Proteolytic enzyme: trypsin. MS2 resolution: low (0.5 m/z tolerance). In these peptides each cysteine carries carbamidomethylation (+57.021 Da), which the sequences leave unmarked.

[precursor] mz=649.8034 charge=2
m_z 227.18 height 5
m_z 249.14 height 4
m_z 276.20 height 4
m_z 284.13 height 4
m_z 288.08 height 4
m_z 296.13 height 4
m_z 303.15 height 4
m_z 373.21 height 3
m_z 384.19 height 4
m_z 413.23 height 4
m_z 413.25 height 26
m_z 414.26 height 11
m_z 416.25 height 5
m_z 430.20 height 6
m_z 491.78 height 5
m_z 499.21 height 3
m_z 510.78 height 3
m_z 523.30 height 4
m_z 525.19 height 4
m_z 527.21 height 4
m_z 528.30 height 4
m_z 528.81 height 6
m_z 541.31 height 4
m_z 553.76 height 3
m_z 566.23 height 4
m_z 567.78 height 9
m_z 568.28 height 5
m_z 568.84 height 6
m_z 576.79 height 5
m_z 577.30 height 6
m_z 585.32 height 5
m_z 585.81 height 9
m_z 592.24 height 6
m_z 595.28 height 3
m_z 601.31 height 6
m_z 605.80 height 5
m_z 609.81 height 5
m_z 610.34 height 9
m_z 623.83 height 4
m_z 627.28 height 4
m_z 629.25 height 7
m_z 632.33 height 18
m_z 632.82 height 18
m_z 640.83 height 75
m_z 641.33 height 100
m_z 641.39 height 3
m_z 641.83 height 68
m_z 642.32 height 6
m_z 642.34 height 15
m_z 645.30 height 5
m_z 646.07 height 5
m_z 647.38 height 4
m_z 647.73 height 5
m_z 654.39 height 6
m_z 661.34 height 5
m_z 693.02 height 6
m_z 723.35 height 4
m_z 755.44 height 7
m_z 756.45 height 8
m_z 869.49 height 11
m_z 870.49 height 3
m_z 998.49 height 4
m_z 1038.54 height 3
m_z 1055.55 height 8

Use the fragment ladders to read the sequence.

Neutral precursor mass: 1297.592 Da, from m/z 649.8034 at charge 2+.

y series (read from the C-terminus; start 19.018, water plus a proton):
y2 276.20: +257.18 = a gap, perhaps A + W, or C(+57.02) + P, or E + K/Q, or R + T
y3 413.25: +137.05 = H
y4 541.31: +128.06 = K/Q
y5 654.39: +113.08 = L/I
y6 755.44: +101.05 = T
y7 869.49: +114.05 = N
y8 998.49: +129.00 = E
y9 1055.55: +57.06 = G
Whole peptide (MH+) minus the last y ion: 243.05 = a gap, perhaps D + K/Q, or E + N, or G + W, or R + S

Series: b; read from: N-terminus; start: a proton (1.007):
b? 430.20: +429.19 = an open gap
b? 645.30: +215.10 = a gap, perhaps K/Q + S, or N + T

These singly charged ions give only part of the sequence: [243.05]GENTL(K/Q)H[257.18]. Read L as L or I.

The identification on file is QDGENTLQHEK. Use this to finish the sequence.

QD weighs 243.086, for the gap of 243.05.
EK weighs 257.138, for the gap of 257.18.
Calculated mass 1297.590 Da; observed 1297.592 Da.

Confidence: 99%
Fragment ions:
276.20: y2
413.25: y3
541.31: y4
654.39: y5
755.44: y6
869.49: y7
998.49: y8
1055.55: y9
585.81: y10++
430.20: b4
645.30: b6
523.30: y4-H2O
1038.54: y9-NH3
227.18: b2-NH3
284.13: b3-NH3
527.21: b5-NH3
627.28: b6-H2O
567.78: b10-H2O++
640.83: parent-H2O++
870.49: y7 isotope